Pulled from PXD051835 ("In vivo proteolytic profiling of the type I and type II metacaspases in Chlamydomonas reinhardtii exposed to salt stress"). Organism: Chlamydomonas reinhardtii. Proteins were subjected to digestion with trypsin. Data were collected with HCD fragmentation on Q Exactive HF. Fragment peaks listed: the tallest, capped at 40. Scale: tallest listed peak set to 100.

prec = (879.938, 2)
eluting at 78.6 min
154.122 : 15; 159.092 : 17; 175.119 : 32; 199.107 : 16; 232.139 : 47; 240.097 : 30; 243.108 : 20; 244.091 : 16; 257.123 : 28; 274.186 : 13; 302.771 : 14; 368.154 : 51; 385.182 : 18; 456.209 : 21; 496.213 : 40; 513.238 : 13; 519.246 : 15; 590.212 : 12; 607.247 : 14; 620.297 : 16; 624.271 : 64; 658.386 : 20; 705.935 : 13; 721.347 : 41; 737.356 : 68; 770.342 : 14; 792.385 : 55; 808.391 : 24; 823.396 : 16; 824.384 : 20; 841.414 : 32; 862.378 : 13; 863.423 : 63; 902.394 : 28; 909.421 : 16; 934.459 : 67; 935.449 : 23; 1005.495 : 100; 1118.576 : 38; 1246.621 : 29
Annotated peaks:
mz,ion
175.119,y1+ +R
232.139,y2+ +G
519.246,y5+ +TAD
620.297,y6+ +T
721.347,y7+ +T
792.385,y8+ +A
863.423,y9+ +A
934.459,y10+ +A
1005.495,y11+ +A
1118.576,y12+ +L
1246.621,y13+ +Q
257.123,b2+ +QQ
385.182,b3+ +Q
513.238,b4+ +Q
240.097,b2-NH3+
368.154,b3-NH3+
496.213,b4-NH3+
624.271,b5-NH3+
737.356,b6-NH3+
808.391,b7-NH3+
244.091,ADG internal
Assignment: QQQQQLAAAATTTADGR
Reliability: 0.99
Modified residues: none; Bond coverage: 13 of 16; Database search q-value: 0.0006; Source protein: Midasin (CHLRE_03g161800v5, A0A2K3DWG3); Residues: 3902-3918; Residues the ladder does not order: T13-D15